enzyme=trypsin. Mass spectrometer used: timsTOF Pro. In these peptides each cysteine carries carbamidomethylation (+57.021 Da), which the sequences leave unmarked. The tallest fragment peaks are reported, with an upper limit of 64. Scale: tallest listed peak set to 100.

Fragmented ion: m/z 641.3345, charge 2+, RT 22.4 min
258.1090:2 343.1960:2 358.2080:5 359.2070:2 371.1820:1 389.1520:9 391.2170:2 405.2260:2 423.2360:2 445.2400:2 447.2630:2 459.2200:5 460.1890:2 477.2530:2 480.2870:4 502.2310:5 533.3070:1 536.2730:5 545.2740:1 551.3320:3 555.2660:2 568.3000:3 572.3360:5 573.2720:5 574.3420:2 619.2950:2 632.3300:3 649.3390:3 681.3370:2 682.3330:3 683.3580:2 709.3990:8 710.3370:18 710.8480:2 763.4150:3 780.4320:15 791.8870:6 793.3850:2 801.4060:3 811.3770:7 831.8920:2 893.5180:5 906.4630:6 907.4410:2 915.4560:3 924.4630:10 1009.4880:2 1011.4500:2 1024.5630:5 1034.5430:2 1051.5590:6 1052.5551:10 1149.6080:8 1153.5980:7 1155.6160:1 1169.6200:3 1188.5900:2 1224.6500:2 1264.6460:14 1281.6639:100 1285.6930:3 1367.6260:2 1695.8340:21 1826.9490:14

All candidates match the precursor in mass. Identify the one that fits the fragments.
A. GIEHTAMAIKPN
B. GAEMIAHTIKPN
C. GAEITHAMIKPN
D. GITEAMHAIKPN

Best fit: B

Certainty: 99%
What each peak is: b3 at 258.11 | y3 at 358.21 | b4 at 389.15 | int. IAHT at 423.24 | y8^2+ at 447.26 | b5 at 502.23 | a6 at 545.27 | b6-H2O at 555.27 | y10-H2O^2+ at 568.30 | y5 at 572.34 | b6 at 573.27 | precursor-H2O^2+ at 632.33 | a7 at 682.33 | y6 at 709.40 | b7 at 710.34 | y7-NH3 at 763.42 | y7 at 780.43 | b8 at 811.38 | y8 at 893.52 | b9-H2O at 906.46 | b9 at 924.46 | y9 at 1024.56 | b10-H2O at 1034.54 | b10 at 1052.56 | b11 at 1149.61 | y10 at 1153.60 | y11 at 1224.65 | precursor at 1281.66